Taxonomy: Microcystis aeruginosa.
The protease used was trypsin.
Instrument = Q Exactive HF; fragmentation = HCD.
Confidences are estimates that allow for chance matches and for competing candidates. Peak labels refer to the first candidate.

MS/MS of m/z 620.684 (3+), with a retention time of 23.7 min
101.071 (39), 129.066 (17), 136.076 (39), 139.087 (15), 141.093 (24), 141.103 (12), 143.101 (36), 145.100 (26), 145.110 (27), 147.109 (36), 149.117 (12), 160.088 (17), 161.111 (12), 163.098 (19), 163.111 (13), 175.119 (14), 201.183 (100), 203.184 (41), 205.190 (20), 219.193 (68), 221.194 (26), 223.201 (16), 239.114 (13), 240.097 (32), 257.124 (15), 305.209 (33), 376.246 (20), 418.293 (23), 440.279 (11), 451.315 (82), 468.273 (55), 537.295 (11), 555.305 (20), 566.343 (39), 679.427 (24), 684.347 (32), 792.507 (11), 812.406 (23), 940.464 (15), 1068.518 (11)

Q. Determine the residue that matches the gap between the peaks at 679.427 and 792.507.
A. The distance between the peaks is 113.080, which fits the residue mass of leucine or isoleucine (L/I), 113.084.

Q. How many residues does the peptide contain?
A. It has 10 residues.

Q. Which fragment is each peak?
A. 451.315 -> y1+ | 566.343 -> y2+ | 679.427 -> y3+ | 792.507 -> y4+ | 468.273 -> b1+ | 555.305 -> b2+ | 684.347 -> b3+ | 812.406 -> b4+ | 940.464 -> b5+ | 1068.518 -> b6+ | 537.295 -> b2-H2O+ | 440.279 -> a1+ | 101.071 -> imm(Q) | 136.076 -> imm(Y) | 305.209 -> tag ion

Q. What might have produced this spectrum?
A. [iTRAQ8plex]-YSEQQQLLDK[iTRAQ8plex] - 99%

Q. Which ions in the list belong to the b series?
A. b1, b2, b3, b4, b5 and b6.